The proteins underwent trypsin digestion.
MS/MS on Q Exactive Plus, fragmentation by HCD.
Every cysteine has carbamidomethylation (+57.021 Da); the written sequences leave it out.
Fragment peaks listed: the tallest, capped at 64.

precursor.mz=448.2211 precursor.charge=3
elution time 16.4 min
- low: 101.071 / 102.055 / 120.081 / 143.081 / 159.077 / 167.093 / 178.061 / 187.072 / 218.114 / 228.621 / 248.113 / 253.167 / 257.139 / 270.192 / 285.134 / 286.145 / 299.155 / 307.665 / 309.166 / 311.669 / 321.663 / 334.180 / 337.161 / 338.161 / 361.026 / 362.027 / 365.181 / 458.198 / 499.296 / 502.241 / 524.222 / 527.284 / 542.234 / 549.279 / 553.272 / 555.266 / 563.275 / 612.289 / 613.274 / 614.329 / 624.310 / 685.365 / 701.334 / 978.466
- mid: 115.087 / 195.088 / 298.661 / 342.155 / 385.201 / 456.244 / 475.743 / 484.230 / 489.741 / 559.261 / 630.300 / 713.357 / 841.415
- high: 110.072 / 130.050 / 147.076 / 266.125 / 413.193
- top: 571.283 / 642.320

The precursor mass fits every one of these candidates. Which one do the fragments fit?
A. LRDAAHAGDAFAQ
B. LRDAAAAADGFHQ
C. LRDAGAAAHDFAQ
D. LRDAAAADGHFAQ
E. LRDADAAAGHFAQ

Option E: LRDADAAAGHFAQ. b and y ions matched: 8 for A, 3 for B, 8 for C, 11 for D and 17 for E.

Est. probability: 99%
Peaks accounted for: 101.071 is immonium Q | 110.072 is immonium H | 115.087 is internal AA-CO | 120.081 is immonium F | 130.050 is y1-NH3 | 143.081 is internal AA | 147.076 is y1 | 159.077 is internal DA-CO | 167.093 is internal GH-CO | 187.072 is internal DA | 195.088 is internal GH | 218.114 is y2 | 253.167 is b2-NH3 | 257.139 is internal HF-CO | 266.125 is internal AGH | 270.192 is b2 | 285.134 is internal HF | 286.145 is b5++ | 321.663 is b6++ | 337.161 is internal AAGH | 342.155 is internal GHF | 365.181 is y3 | 413.193 is internal AGHF | 458.198 is internal RDAD | 484.230 is y4-H2O | 489.741 is b10++ | 502.241 is y4 | 542.234 is y5-NH3 | 553.272 is b5-H2O | 559.261 is y5 | 563.275 is b11++ | 571.283 is b5 | 613.274 is y6-NH3 | 614.329 is a6 | 624.310 is b6-H2O | 630.300 is y6 | 642.320 is b6 | 685.365 is a7 | 701.334 is y7 | 713.357 is b7 | 841.415 is b9 | 978.466 is b10